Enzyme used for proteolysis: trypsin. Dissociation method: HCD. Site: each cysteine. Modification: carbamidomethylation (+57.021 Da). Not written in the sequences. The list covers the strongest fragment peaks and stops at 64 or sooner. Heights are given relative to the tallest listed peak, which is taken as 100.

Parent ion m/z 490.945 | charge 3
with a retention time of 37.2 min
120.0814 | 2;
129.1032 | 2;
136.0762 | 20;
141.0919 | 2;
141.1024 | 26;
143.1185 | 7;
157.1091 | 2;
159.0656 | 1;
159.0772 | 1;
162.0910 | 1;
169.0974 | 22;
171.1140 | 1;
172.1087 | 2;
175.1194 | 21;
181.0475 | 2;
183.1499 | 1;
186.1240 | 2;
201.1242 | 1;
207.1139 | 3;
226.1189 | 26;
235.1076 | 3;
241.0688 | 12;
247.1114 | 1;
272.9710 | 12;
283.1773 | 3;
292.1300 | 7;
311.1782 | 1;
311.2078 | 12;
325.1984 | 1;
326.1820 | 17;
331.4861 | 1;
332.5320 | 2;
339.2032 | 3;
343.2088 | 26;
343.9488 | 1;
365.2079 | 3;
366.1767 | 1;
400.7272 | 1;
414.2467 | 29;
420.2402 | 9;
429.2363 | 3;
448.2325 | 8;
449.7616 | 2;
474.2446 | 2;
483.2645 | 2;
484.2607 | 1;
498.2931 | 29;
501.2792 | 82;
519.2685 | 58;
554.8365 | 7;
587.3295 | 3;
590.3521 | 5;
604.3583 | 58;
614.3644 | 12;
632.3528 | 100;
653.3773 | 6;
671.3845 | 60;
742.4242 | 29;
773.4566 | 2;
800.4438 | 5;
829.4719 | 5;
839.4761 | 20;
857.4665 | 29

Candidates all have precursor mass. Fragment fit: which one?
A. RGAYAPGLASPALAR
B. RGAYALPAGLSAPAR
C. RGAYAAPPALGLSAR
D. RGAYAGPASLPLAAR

Answer: B

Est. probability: 0.99
Ion assignments: 136.0762 is imm(Y), 141.1024 is internal-PA-CO, 143.1185 is internal-GL-CO, 157.1091 is y1-H2O, 159.0772 is internal-SA, 169.0974 is internal-PA, 171.1140 is internal-GL, 172.1087 is y3^2, 175.1194 is y1, 201.1242 is internal-LS, 207.1139 is internal-AY-CO, 226.1189 is internal-PAG, 235.1076 is internal-AY, 292.1300 is internal-GAY, 325.1984 is y3-H2O, 326.1820 is y3-NH3, 339.2032 is internal-LPAG, 343.2088 is y3, 365.2079 is b7^2, 400.7272 is b8^2, 414.2467 is y4, 420.2402 is y9^2, 429.2363 is b9^2, 448.2325 is b4, 483.2645 is y5-H2O, 501.2792 is y5, 519.2685 is b5, 604.3583 is a6, 614.3644 is y6, 632.3528 is b6, 653.3773 is y7-H2O, 671.3845 is y7, 742.4242 is y8, 800.4438 is b8, 829.4719 is a9, 839.4761 is y9, 857.4665 is b9